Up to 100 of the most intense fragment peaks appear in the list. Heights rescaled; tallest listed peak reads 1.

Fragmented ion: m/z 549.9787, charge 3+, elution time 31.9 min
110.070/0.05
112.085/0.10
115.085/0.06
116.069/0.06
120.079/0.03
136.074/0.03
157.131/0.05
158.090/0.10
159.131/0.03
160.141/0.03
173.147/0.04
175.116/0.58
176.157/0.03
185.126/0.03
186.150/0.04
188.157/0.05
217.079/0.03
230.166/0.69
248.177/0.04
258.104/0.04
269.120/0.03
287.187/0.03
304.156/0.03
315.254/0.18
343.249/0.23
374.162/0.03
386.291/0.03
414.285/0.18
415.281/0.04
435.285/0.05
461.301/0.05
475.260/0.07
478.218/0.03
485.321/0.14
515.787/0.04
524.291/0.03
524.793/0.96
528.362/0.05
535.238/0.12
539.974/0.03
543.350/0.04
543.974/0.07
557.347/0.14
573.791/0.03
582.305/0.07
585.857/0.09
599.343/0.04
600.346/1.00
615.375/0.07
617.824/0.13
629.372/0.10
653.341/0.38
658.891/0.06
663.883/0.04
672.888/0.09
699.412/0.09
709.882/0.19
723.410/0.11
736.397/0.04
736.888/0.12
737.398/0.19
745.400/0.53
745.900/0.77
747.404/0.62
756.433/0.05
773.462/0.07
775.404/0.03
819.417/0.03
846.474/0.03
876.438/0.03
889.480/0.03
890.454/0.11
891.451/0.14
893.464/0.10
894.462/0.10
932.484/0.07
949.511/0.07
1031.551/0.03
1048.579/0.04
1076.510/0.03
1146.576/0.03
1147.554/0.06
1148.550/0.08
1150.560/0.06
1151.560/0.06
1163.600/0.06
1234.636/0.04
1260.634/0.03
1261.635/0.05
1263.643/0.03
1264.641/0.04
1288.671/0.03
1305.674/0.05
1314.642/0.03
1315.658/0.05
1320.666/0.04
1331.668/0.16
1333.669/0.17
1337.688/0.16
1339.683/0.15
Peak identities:
- y1 +R, 175.116
- y2 +Q[Deamidated], 304.156
- y4 +SS, 478.218
- y5 +G, 535.238
- y7 +GK[TMT6plex], 949.511
- y7^2, 475.260
- y8 +V, 1048.579
- y8^2, 524.793
- y9 +D, 1163.600
- y9^2, 582.305
- y10 +A, 1234.636
- y10^2, 617.824
- y11 +A, 1305.674
- y11^2, 653.341
- b1 +[TMT6plex]-L, 343.249
- b2 +A, 414.285
- b3 +A, 485.321
- b4 +D, 600.346
- b5 +V, 699.412
- b6 +G, 756.433
- b7^2 +K[TMT6plex], 557.347
- b8^2 +G, 585.857
- b9^2 +S, 629.372
- b10^2 +S, 672.888
- y1-NH3, 158.090
- y3-NH3, 374.162
- y7-NH3, 932.484
- y8-NH3, 1031.551
- y8-H2O^2, 515.787
- y9-NH3, 1146.576
- y9-NH3^2, 573.791
- b10-H2O^2, 663.883
- a1, 315.254
- a2, 386.291
- precursor-H2O^3, 543.974
- internal-SQ[Deamidated], 217.079
- internal-AAD, 258.104
- internal-GK[TMT6plex], 415.281
- imm(R-NH3), 112.085
- tag ion, 230.166
Candidate: [TMT6plex]-LAADVGK[TMT6plex]GSSQ[Deamidated]R [very high]
Formula: C64[13C]8H124N18[15N]2O23
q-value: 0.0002
Species: Mus musculus

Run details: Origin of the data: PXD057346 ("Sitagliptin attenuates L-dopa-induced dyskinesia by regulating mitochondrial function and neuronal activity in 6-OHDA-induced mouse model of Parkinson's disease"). Sample source (organism): Mus musculus. Digestion protease: trypsin. Fragmentation by HCD; spectra measured on Orbitrap Exploris 240.